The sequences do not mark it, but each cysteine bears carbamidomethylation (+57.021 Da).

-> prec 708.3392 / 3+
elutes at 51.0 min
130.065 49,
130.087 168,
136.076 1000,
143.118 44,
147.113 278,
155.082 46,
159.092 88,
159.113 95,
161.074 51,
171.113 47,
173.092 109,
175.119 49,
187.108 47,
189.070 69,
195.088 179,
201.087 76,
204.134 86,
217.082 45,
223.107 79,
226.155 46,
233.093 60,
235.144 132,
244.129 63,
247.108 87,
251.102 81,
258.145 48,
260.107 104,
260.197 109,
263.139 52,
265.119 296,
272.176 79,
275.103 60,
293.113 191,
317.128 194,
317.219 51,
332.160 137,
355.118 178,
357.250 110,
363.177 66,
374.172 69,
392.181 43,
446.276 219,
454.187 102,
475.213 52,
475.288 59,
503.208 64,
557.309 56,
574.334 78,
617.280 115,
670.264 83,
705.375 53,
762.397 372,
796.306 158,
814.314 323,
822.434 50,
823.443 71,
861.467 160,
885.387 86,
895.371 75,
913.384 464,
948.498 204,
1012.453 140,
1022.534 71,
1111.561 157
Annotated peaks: 147.113 -> y1 +K; 260.197 -> y2 +L; 446.276 -> y3 +W; 574.334 -> y4 +Q; 705.375 -> y5 +M; 762.397 -> y6 +G; 861.467 -> y7 +V; 948.498 -> y8 +S; 1111.561 -> y9 +Y; 195.088 -> b2 +GH; 355.118 -> b3 +C; 454.187 -> b4 +V; 670.264 -> b6 +TD; 814.314 -> b8 +SG; 913.384 -> b9 +V; 1012.453 -> b10 +V; 130.087 -> y1-NH3; 557.309 -> y4-NH3; 796.306 -> b8-H2O; 895.371 -> b9-H2O; 885.387 -> a9; 159.113 -> internal-SV-CO; 161.074 -> internal-GM-CO; 187.108 -> internal-SV; 189.070 -> internal-GM; 217.082 -> internal-TD; 223.107 -> internal-YS-CO; 233.093 -> internal-YS-H2O; 235.144 -> internal-VY-CO; 244.129 -> internal-SGV; 251.102 -> internal-YS; 260.107 -> internal-CV; 263.139 -> internal-VY; 317.128 -> internal-GMQ; 503.208 -> internal-GMQW; 136.076 -> imm Y; 159.092 -> imm W
First choice: GHCVTDSGVVYSVGMQWLK
Est. probability: 99%
Error: -0.9 ppm | Share of listed intensity explained: 73% | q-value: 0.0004 | From protein: Fibronectin (FN1, Q28377) | Species: Equus caballus | Observed mass: 2121.996 Da | Residues whose order the peaks leave open: G1-H2, T5-D6, S7-G8

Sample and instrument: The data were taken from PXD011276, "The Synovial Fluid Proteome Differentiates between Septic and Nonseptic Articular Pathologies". The sample analysed here came from Equus caballus. Sample details: material: synovial fluid; health: osteoarthritis; extract: ProteoMiner low-abundance protein enrichment, on-bead tryptic digest. Digested with trypsin. Instrument for these spectra: Q Exactive.